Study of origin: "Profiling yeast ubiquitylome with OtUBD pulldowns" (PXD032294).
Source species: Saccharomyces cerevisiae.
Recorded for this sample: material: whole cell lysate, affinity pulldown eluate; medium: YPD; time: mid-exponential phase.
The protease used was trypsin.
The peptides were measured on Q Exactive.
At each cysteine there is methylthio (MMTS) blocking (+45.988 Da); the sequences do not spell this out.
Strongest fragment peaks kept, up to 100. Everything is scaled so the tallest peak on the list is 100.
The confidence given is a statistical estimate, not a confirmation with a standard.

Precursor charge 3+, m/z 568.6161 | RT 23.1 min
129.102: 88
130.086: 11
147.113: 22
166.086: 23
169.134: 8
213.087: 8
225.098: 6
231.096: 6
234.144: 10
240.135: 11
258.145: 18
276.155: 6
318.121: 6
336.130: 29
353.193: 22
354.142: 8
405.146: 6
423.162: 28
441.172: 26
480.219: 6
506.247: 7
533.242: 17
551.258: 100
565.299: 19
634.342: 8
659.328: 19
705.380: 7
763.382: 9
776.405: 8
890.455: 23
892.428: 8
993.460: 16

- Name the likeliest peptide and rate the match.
  #1 EEKPVQTEEKTEEK (prob. 0.99)

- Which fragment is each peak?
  {"y1-H2O": 129.102, "y1-NH3": 130.086, "y1": 147.113, "a2": 231.096, "y2-H2O": 258.145, "y2": 276.155, "y4": 506.247, "b5-H2O": 565.299, "y5": 634.342, "y11++": 659.328, "y6": 763.382, "y7": 892.428, "y8": 993.460}

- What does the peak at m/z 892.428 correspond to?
  The peak at m/z 892.428 is y7: the last 7 residues (EEKTEEK), charge 1+.

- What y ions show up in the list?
  y1, y2, y4, y5, y6, y7, y8 and y11.

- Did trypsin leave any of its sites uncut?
  1; cleavage was missed after K10.